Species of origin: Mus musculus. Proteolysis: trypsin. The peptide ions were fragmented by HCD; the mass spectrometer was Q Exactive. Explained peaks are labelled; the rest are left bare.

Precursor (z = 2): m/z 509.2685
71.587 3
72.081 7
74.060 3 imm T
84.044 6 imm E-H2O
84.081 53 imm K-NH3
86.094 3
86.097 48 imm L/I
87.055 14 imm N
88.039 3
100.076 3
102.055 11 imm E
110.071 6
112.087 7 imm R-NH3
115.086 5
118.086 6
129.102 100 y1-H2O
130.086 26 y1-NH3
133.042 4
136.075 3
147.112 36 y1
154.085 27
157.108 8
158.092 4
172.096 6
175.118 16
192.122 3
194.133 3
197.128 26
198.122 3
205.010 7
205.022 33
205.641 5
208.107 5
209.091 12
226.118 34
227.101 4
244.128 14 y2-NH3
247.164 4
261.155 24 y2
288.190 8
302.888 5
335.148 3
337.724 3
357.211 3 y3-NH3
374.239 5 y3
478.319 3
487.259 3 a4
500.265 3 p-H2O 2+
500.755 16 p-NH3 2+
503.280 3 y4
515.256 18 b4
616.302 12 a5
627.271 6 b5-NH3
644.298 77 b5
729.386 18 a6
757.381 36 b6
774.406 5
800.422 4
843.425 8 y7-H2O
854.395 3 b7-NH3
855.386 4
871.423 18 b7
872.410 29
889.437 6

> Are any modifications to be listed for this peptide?
No, none to report.

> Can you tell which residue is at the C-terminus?
Lysine [K].

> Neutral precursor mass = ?
Computed: 1016.522 Da. Method: (m/z − 1.00728) × 2.

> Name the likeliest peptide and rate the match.
RQTEELNK, 98%

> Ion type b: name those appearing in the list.
b4, b5, b6 and b7.

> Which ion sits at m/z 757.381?
Peak at m/z 757.381, assigned b6: the first 6 residues (RQTEEL), charge 1+.

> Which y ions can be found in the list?
y1, y2, y3 and y4.

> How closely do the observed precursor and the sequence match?
That is an error of -2.6 ppm, since the calculated m/z is 509.2698.